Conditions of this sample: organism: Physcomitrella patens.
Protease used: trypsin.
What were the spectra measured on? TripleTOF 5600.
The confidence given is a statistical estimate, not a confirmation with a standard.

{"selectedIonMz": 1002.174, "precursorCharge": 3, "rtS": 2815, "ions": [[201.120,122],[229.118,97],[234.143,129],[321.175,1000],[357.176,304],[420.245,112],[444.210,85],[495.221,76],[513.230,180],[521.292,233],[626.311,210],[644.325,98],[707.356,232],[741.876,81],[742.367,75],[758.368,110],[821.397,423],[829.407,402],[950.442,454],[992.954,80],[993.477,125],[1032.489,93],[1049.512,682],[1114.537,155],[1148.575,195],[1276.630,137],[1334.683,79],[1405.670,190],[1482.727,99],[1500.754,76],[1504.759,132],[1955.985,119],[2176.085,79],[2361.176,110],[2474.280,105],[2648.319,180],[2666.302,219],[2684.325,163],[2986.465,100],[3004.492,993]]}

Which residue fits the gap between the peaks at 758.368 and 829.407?
The observed gap, 71.039, agrees with the residue mass of alanine (A), 71.037.

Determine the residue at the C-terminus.
It is lysine (K).

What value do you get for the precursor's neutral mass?
3003.500 Da, which is the difference m/z − 1.00728 multiplied by 3.

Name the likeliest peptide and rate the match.
DIQSSLNAGDLSVTVVEQVVENGETVSSK (confidence 99%)

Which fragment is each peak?
| m/z | ion |
|---|---|
| 234.143 | y2+ +SK |
| 321.175 | y3+ +S |
| 420.245 | y4+ +V |
| 521.292 | y5+ +T |
| 707.356 | y7+ +GE |
| 821.397 | y8+ +N |
| 950.442 | y9+ +E |
| 1049.512 | y10+ +V |
| 1148.575 | y11+ +V |
| 1276.630 | y12+ +Q |
| 1405.670 | y13+ +E |
| 1504.759 | y14+ +V |
| 2176.085 | y21+ |
| 2361.176 | y23+ +NA |
| 2474.280 | y24+ +L |
| 2648.319 | y26+ +SS |
| 229.118 | b2+ +DI |
| 357.176 | b3+ +Q |
| 444.210 | b4+ +S |
| 644.325 | b6+ +SL |
| 758.368 | b7+ +N |
| 829.407 | b8+ +A |
| 1114.537 | b11+ +GDL |
| 1500.754 | b15+ |
| 1955.985 | b19+ |
| 2684.325 | b26+ |
| 1032.489 | y10-NH3+ |
| 513.230 | b5-H2O+ |
| 626.311 | b6-H2O+ |
| 1482.727 | b15-H2O+ |
| 2666.302 | b26-H2O+ |
| 201.120 | a2+ |
| 3004.492 | precursor+ |

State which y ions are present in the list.
y2, y3, y4, y5, y7, y8, y9, y10, y11, y12, y13, y14, y21, y23, y24 and y26.

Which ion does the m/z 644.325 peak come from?
At m/z 644.325: b6+, corresponding to the first 6 residues (DIQSSL), charge 1+.